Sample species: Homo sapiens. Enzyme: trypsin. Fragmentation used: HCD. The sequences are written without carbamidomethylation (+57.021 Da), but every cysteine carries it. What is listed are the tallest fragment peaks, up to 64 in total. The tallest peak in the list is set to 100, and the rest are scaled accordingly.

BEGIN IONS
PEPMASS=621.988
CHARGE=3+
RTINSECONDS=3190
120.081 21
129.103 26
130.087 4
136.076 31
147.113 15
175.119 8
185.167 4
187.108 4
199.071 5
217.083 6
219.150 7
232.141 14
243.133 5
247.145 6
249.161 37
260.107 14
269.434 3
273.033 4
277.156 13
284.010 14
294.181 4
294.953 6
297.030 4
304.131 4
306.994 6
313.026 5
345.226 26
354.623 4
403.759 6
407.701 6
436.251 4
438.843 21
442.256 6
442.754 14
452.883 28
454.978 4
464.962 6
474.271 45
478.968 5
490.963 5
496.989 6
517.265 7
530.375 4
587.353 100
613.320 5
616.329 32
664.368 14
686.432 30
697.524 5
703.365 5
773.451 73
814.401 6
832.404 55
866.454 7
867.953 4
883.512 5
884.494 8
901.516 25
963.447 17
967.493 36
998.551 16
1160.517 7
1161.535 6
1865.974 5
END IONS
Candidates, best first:
#1 KTESAVSQ[Deamidated]MQSVIELGR [confident]
Molecular formula: C77H134N22O29S; Bond coverage: 12 of 16; Source protein: Isoleucine--tRNA ligase, cytoplasmic (IARS1, P41252); Order not fixed by the main ion series: K1-A5
Annotation:
175.12 y1 +R
232.14 y2 +G
345.23 y3 +L
474.27 y4 +E
587.35 y5 +I
294.18 y5 2+
686.43 y6 +V
773.45 y7 +S
901.52 y8 +Q
517.27 b5
616.33 b6 +V
703.37 b7 +S
832.40 b8 +Q[Deamidated]
963.45 b9 +M
883.51 y8-H2O
884.49 y8-NH3
442.26 y8-H2O 2+
442.75 y8-NH3 2+
814.40 b8-H2O
407.70 b8-H2O 2+
1160.52 b11-H2O
187.11 internal VS
199.07 internal ES-H2O
217.08 internal ES
243.13 internal IE
260.11 internal MQ